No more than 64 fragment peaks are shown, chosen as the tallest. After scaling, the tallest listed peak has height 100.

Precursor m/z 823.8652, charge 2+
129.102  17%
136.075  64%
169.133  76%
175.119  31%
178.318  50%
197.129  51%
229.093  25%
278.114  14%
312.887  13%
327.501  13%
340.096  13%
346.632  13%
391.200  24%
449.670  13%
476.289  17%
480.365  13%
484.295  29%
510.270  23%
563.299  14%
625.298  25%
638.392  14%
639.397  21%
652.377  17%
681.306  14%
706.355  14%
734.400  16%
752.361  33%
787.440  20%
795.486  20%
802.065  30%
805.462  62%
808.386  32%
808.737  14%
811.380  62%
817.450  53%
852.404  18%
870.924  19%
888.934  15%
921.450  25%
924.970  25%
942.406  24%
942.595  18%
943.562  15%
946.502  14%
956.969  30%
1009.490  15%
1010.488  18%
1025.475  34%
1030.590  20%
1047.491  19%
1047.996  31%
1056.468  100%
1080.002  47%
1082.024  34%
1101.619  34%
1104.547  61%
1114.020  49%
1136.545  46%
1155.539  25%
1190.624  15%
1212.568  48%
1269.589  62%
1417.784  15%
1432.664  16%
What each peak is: 136.075 (Y immonium) | 175.119 (y1) | 278.114 (internal YGG) | 510.270 (y4) | 625.298 (y5) | 811.380 (y6) | 942.406 (y7) | 1056.468 (y8) | 1155.539 (y9) | 1212.568 (y10) | 1269.589 (y11) | 1432.664 (y12)
Peptide: VDYGGVNMWDTYAR (prob. 99%)
Modifications: none | Molecular formula: C73H103N19O23S | Bond coverage: 10 of 13 | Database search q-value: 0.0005 | Measured neutral mass: 1645.716 Da

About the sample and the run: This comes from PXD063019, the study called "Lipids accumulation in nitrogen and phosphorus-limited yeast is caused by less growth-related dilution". Organisms in this study: Yarrowia lipolytica and Rhodotorula toruloides. Sample details: strain: IFO0880; material: cells; method: label-free data-dependent acquisition, Orbitrap Fusion Lumos. The digest was prepared with trypsin. The peptide ions were fragmented by HCD.